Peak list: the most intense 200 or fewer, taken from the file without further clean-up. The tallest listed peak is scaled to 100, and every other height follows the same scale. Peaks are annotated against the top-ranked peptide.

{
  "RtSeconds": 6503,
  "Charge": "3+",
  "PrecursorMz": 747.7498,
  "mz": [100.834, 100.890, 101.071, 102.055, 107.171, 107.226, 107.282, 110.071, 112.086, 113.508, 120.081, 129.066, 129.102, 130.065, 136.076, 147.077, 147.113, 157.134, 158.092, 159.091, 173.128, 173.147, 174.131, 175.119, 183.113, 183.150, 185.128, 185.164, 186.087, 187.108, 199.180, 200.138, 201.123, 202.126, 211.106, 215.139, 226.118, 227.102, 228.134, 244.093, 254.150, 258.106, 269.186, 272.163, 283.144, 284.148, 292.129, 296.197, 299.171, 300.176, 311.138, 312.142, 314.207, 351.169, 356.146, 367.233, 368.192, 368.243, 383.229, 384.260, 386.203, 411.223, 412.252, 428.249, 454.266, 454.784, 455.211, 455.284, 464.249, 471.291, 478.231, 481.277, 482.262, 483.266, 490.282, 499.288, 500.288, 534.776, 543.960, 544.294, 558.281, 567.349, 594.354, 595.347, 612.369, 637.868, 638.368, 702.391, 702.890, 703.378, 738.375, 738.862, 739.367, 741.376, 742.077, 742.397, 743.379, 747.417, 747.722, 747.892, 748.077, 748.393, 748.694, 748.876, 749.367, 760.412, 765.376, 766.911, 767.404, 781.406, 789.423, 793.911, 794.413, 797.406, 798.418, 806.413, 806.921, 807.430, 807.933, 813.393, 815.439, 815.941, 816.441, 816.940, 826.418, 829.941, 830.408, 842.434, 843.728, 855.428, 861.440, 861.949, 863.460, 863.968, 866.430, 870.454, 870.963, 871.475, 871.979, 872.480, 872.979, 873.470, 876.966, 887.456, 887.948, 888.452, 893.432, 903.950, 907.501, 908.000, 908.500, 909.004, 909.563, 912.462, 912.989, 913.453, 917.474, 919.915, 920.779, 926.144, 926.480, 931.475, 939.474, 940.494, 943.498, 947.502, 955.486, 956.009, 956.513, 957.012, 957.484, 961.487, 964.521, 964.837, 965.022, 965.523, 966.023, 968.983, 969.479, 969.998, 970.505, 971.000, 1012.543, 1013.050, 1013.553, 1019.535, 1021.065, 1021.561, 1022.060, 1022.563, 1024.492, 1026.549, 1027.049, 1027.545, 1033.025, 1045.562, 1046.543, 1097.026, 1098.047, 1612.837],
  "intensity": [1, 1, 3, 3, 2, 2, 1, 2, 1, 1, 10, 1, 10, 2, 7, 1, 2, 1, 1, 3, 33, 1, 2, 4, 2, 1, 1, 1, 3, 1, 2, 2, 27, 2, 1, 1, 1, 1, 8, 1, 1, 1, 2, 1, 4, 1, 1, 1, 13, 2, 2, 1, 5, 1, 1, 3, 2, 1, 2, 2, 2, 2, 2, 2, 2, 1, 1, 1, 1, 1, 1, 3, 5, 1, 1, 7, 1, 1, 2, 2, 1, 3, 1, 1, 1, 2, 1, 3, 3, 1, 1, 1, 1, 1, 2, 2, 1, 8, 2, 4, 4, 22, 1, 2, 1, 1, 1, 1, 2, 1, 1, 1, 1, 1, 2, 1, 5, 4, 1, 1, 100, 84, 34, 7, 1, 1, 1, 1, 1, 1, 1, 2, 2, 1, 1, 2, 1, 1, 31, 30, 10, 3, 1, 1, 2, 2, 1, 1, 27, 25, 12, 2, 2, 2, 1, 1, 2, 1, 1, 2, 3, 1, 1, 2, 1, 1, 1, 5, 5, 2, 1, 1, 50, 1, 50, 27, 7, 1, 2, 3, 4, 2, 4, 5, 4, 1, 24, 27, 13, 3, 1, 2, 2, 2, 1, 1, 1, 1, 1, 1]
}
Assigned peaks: 175.119 (y1 +R) | 637.868 (y10(2+)) | 702.391 (y11(2+) +E) | 766.911 (y12(2+) +E) | 815.439 (y13(2+) +P) | 871.979 (y14(2+) +L) | 907.501 (y15(2+) +A) | 964.521 (y16(2+) +N) | 1021.065 (y17(2+) +L) | 201.123 (b2 +SL) | 314.207 (b3 +L) | 428.249 (b4 +N) | 499.288 (b5 +A) | 612.369 (b6 +L) | 158.092 (y1-17) | 1045.562 (y8-17) | 1612.837 (y13-17) | 806.921 (y13-17(2+)) | 863.460 (y14-17(2+)) | 956.009 (y16-17(2+)) | 1012.543 (y17-17(2+)) | 183.113 (b2-18) | 296.197 (b3-18) | 411.223 (b4-17) | 481.277 (b5-18) | 482.262 (b5-17) | 595.347 (b6-17) | 173.128 (a2) | 471.291 (a5) | 742.077 (p-17(3+)) | 157.134 (internal AL-28) | 185.128 (internal AL) | 186.087 (internal NA) | 200.138 (internal LN-28) | 227.102 (internal PE) | 228.134 (internal LN) | 299.171 (internal LNA) | 356.146 (internal PEE) | 412.252 (internal LLNA) | 455.211 (internal PEEV) | 101.071 (imm(Q)) | 102.055 (imm(E)) | 112.086 (imm(R-17)) | 120.081 (imm(F)) | 174.131 (a2 M+1) | 202.126 (b2 M+1) | 300.176 (internal LNA M+1) | 483.266 (b5-17 M+1) | 500.288 (b5 M+1) | 638.368 (y10(2+) M+1) | 702.890 (y11(2+) M+1) | 807.430 (y13-17(2+) M+1) | 807.933 (y13-17(2+) M+2) | 815.941 (y13(2+) M+1) | 816.441 (y13(2+) M+2) | 816.940 (y13(2+) M+3) | 863.968 (y14-17(2+) M+1) | 872.480 (y14(2+) M+1) | 872.979 (y14(2+) M+2) | 908.000 (y15(2+) M+1) | 908.500 (y15(2+) M+2) | 909.004 (y15(2+) M+3) | 956.513 (y16-17(2+) M+1) | 957.012 (y16-17(2+) M+2) | 965.022 (y16(2+) M+1) | 965.523 (y16(2+) M+2) | 966.023 (y16(2+) M+3) | 1013.050 (y17-17(2+) M+1) | 1013.553 (y17-17(2+) M+2) | 1021.561 (y17(2+) M+1) | 1022.060 (y17(2+) M+2) | 1022.563 (y17(2+) M+3)
Candidate: SLLNALPEEVIQQTFNLRR
Reliability: 0.99
Next best: none
Theoretical neutral mass: 2240.2277 Da
Matched intensity: 76%
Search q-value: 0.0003
Measured neutral mass: 2240.228 Da

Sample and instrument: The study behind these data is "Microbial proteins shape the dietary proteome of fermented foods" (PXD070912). Experimental condition: material: tempeh; extract: SDS lysate, S-Trap tryptic peptides. Proteolysis was carried out with trypsin. Fragment spectra were generated by HCD and measured on Orbitrap Exploris 480.